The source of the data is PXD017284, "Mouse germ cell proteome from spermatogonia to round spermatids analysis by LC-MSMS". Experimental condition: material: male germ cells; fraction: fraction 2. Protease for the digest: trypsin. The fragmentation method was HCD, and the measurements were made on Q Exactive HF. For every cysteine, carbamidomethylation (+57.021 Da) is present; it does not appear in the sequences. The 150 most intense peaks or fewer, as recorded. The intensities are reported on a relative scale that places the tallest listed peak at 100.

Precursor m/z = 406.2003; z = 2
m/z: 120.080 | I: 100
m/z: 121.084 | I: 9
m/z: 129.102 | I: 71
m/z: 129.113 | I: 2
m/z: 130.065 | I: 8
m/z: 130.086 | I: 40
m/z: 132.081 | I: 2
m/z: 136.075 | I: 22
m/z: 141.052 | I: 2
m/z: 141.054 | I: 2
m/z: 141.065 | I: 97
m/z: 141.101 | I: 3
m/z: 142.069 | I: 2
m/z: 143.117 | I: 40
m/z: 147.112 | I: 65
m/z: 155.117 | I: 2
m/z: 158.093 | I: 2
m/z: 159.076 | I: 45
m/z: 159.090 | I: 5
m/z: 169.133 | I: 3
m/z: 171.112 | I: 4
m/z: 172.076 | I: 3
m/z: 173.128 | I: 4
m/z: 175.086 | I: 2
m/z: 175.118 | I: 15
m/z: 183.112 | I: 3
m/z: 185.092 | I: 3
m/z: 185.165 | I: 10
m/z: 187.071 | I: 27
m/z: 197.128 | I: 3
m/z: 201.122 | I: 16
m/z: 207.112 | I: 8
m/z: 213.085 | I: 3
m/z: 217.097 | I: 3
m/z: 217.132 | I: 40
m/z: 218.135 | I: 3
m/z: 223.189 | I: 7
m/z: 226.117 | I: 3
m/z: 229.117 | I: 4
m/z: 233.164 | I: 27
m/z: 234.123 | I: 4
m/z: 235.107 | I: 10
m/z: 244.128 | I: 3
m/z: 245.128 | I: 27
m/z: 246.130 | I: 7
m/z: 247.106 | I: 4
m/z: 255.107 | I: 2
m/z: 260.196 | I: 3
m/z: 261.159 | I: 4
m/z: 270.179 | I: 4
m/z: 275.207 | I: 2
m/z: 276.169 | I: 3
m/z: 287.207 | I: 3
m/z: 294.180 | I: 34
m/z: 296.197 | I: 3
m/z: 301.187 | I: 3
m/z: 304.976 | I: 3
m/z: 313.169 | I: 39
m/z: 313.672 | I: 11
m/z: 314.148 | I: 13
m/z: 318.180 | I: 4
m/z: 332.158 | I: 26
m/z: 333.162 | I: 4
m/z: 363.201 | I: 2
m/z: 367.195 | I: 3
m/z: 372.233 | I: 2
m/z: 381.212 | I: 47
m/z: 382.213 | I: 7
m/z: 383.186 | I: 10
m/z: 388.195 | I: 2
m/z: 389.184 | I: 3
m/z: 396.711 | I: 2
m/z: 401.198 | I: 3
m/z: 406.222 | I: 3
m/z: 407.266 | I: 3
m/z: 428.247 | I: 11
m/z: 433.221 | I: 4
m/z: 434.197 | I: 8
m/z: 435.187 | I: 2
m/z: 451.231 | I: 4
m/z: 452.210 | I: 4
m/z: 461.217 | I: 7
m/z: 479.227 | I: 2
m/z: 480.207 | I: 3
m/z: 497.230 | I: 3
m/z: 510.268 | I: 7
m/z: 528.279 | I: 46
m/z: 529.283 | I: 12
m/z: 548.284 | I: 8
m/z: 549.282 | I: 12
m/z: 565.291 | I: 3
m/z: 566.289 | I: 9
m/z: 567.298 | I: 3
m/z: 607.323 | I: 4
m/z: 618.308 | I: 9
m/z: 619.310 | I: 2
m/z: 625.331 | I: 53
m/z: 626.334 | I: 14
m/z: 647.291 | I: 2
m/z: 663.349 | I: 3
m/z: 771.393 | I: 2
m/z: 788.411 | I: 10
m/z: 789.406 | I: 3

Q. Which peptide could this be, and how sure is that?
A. ADPFSFK [firm, 98%]

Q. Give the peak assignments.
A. {"120.080": "imm(F)", "129.102": "y1-H2O", "147.112": "y1", "625.331": "y5", "381.212": "y3", "528.279": "y4", "159.076": "a2", "217.132": "int PF-CO", "130.086": "y1-NH3", "313.169": "y5(2+)", "294.180": "y2", "245.128": "int PF", "187.071": "b2", "332.158": "int PFS", "626.334": "y5 iso1", "314.148": "int PFS-H2O", "529.283": "y4 iso1", "313.672": "y5(2+) iso1", "235.107": "int FS", "121.084": "imm(F) iso1", "207.112": "int FS-CO", "510.268": "y4-H2O", "382.213": "y3 iso1", "246.130": "int PF iso1", "333.162": "int PFS iso1", "607.323": "y5-H2O", "276.169": "y2-H2O", "185.092": "int DP-CO", "213.085": "int DP", "217.097": "int FS-H2O", "218.135": "int PF-CO iso1", "479.227": "int PFSF", "363.201": "y3-H2O"}